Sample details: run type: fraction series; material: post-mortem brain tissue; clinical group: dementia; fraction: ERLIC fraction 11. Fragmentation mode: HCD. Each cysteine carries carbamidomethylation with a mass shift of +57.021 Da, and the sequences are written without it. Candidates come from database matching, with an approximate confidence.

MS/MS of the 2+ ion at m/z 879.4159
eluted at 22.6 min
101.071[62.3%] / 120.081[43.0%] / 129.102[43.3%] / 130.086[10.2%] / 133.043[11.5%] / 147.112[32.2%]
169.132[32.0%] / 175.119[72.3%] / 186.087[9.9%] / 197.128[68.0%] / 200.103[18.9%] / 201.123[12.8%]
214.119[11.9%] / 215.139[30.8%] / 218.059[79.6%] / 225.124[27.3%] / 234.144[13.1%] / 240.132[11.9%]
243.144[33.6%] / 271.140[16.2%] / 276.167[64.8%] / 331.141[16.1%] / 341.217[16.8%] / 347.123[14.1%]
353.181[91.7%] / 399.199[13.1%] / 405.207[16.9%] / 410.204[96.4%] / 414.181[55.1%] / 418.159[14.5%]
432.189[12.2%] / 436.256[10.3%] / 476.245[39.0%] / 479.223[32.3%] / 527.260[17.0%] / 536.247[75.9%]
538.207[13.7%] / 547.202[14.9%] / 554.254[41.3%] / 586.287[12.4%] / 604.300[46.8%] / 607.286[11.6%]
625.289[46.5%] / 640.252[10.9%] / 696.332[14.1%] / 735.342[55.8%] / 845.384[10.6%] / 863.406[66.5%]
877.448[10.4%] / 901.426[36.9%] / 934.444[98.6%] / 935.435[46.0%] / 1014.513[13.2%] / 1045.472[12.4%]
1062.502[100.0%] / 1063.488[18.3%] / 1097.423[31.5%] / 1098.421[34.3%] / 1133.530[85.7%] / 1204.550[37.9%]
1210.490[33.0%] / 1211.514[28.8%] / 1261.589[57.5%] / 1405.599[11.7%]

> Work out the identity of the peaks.
- Q immonium, 101.071
- y1, 175.119
- internal-QG, 186.087
- a2, 197.128
- internal-AQ, 200.103
- b2, 225.124
- internal-AAQ, 271.140
- y2, 276.167
- internal-AQM, 331.141
- b3, 353.181
- internal-AQAQ, 399.199
- y3, 405.207
- b4, 410.204
- y4, 476.245
- b5-18, 479.223
- b6-18, 536.247
- b6, 554.254
- y5-18, 586.287
- y5, 604.300
- b7-18, 607.286
- b7, 625.289
- b8, 696.332
- y6, 735.342
- y7-18, 845.384
- y7, 863.406
- y8, 934.444
- y9-17, 1045.472
- y9, 1062.502
- y10, 1133.530
- y12, 1261.589

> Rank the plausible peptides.
[Gln->pyro-Glu]-QIQGSGAAQAQMQAETR - very high, 99%

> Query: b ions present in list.
b2, b3, b4, b6, b7 and b8.

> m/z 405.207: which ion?
At m/z 405.207: y3, corresponding to the last 3 residues (ETR), charge 1+.